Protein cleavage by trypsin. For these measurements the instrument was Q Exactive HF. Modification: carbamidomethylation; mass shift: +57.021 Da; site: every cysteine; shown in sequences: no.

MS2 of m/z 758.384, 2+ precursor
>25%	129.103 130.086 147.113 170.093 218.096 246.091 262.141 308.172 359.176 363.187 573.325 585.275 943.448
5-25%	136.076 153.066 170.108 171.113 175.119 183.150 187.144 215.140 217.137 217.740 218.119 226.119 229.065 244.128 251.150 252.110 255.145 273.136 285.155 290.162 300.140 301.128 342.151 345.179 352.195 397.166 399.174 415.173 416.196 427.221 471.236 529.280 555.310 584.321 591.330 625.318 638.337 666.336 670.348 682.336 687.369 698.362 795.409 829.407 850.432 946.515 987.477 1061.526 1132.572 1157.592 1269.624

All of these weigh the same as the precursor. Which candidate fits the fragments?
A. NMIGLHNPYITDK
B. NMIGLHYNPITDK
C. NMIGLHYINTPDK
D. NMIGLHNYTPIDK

Answer: B

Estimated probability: 0.99
Identified fragments: 147.113 y1, 262.141 y2, 363.187 y3, 573.325 y5, 687.369 y6, 850.432 y7, 987.477 y8, 1157.592 y10, 246.091 b2, 359.176 b3, 416.196 b4, 529.280 b5, 666.336 b6, 829.407 b7, 943.448 b8, 129.103 y1-H2O, 130.086 y1-NH3, 244.128 y2-H2O, 345.179 y3-H2O, 555.310 y5-H2O, 670.348 y6-NH3, 229.065 b2-NH3, 342.151 b3-NH3, 399.174 b4-NH3, 218.096 a2, 171.113 internal IG, 251.150 internal LH, 273.136 internal HY-CO, 301.128 internal HY, 308.172 internal GLH, 415.173 internal HYN, 427.221 internal PITD, 471.236 internal GLHY, 136.076 Y immonium
Probably mixed in: TIHNAVEIQHADNQLTFAPR, 3+, precursor 759.06. Ions: 175.119 y1, 215.140 b2, 352.195 b3, 591.330 y5, 946.515 y8, 1132.572 y10